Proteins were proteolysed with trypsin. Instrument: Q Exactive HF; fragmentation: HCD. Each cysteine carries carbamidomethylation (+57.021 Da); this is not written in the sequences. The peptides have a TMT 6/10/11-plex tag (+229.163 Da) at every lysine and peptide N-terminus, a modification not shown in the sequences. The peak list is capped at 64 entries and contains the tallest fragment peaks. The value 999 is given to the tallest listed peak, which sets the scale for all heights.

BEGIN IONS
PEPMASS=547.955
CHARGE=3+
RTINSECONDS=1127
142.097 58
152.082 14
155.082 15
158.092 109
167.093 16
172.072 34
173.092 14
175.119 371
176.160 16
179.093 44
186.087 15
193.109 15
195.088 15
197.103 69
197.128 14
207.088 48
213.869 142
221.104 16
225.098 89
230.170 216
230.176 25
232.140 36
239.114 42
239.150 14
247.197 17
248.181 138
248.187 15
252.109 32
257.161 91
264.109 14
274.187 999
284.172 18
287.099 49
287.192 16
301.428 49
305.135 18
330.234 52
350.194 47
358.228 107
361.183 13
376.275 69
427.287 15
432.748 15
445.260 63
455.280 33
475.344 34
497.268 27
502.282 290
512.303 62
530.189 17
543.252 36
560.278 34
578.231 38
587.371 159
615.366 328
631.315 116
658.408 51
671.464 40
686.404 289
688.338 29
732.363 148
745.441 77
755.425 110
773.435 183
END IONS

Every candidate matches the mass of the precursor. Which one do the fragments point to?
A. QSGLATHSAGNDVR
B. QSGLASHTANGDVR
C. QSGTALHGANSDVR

Answer: B

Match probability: 99%
Fragment assignments: 274.187 -> y2 | 175.119 -> y1 | 615.366 -> b4 | 502.282 -> b3 | 686.404 -> b5 | 230.170 -> whole tag | 773.435 -> b6 | 587.371 -> a4 | 732.363 -> y7 | 631.315 -> y6 | 755.425 -> b6-H2O | 158.092 -> y1-NH3 | 358.228 -> b1 | 257.161 -> y2-NH3 | 225.098 -> int. SH | 745.441 -> a6 | 197.103 -> int. SH-CO | 445.260 -> b2 | 330.234 -> a1 | 658.408 -> a5 | 287.099 -> int. NGD | 207.088 -> int. SH-H2O | 239.114 -> int. HT | 543.252 -> y5-NH3 | 560.278 -> y5 | 172.072 -> int. NG | 497.268 -> b8-H2O++ | 221.104 -> int. HT-H2O | 155.082 -> int. TA-H2O | 186.087 -> int. AN | 173.092 -> int. TA